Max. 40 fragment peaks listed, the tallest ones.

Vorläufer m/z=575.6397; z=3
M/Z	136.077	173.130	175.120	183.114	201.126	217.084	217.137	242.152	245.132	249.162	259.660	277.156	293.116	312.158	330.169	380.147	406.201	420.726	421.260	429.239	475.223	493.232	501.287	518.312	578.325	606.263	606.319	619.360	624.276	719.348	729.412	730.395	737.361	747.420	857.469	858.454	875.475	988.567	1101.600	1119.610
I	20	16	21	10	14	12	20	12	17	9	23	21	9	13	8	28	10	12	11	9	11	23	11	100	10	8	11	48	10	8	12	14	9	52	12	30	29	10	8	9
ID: LSEYLMIQQTPFVR (prob. 0.99)
Mods: none | Mass error: +0.3 ppm | Share of listed intensity explained: 96% | Cleavages seen: 11 of 13 | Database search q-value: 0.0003 | Specificity: one end was not made by the enzyme
Peak labels: {"136.077": "imm. Y", "173.130": "a2", "175.120": "y1", "183.114": "b2-H2O", "201.126": "b2", "217.084": "int. SE", "217.137": "int. LM-CO", "242.152": "int. IQ", "245.132": "int. LM", "249.162": "int. YL-CO", "259.660": "y4²⁺", "277.156": "int. YL", "293.116": "int. EY", "312.158": "b3-H2O", "330.169": "b3", "380.147": "int. SEY", "406.201": "int. EYL", "421.260": "y3", "429.239": "y7-H2O²⁺", "475.223": "b4-H2O", "493.232": "b4", "501.287": "y4-NH3", "518.312": "y4", "578.325": "a5", "606.319": "b5", "619.360": "y5", "719.348": "b6-H2O", "729.412": "y6-H2O", "730.395": "y6-NH3", "737.361": "b6", "747.420": "y6", "857.469": "y7-H2O", "858.454": "y7-NH3", "875.475": "y7", "988.567": "y8", "1101.600": "y9-H2O", "1119.610": "y9"}

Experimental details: Digestion of the proteins employed trypsin. For these measurements the instrument was Orbitrap Exploris 480 and fragmentation was done by HCD.